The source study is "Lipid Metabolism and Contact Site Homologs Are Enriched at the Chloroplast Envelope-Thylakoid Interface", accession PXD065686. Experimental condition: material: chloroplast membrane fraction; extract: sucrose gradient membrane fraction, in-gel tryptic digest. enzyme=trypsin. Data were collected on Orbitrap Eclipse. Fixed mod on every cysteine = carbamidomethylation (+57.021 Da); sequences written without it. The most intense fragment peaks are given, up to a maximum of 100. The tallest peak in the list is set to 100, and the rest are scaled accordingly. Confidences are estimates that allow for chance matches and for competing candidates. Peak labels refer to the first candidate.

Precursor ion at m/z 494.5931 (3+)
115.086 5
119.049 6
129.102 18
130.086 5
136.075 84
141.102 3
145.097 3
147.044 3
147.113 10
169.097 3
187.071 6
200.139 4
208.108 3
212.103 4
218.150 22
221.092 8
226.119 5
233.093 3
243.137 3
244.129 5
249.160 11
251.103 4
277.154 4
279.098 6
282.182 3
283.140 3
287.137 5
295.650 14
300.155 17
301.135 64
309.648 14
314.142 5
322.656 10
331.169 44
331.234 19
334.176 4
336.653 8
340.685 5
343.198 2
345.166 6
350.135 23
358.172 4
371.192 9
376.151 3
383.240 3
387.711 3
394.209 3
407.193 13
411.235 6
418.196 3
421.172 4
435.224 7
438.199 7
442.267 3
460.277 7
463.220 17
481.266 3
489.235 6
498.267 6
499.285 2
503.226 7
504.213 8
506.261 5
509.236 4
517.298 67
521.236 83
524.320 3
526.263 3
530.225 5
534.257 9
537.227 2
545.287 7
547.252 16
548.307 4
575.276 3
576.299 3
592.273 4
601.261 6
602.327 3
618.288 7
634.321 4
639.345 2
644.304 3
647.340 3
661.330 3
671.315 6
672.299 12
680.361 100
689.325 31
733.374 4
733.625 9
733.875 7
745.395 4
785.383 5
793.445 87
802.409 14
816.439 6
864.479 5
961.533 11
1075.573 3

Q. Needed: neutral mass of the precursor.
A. It comes to 1480.757 Da, via (m/z − 1.00728) × 3.

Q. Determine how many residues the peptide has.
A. A total of 13 residues.

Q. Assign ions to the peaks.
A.
- 147.113: y1
- 218.150: y2
- 331.234: y3
- 460.277: y4
- 517.298: y5
- 680.361: y6
- 340.685: y6 2+
- 793.445: y7
- 864.479: y8
- 961.533: y9
- 481.266: y9 2+
- 1075.573: y10
- 279.098: b2
- 407.193: b3
- 521.236: b4
- 618.288: b5
- 309.648: b5 2+
- 689.325: b6
- 345.166: b6 2+
- 802.409: b7
- 129.102: y1-H2O
- 130.086: y1-NH3
- 200.139: y2-H2O
- 442.267: y4-H2O
- 499.285: y5-H2O
- 503.226: b4-H2O
- 504.213: b4-NH3
- 601.261: b5-NH3
- 301.135: b5-NH3 2+
- 671.315: b6-H2O
- 672.299: b6-NH3
- 336.653: b6-NH3 2+
- 785.383: b7-NH3
- 251.103: a2
- 661.330: a6
- 141.102: internal-PA-CO
- 169.097: internal-PA
- 187.071: internal-GE
- 212.103: internal-NP
- 221.092: internal-YG
- 244.129: internal-DK
- 249.160: internal-LY-CO
- 277.154: internal-LY
- 282.182: internal-PAL
- 283.140: internal-NPA
- 300.155: internal-GEL
- 334.176: internal-LYG
- 350.135: internal-YGE
- 358.172: internal-DKN
- 371.192: internal-GELA
- 411.235: internal-KNPA
- 463.220: internal-LYGE
- 136.075: imm Y

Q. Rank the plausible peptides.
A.
  YDKNPALYGELAK | confident

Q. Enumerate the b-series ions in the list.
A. b2, b3, b4, b5, b6 and b7.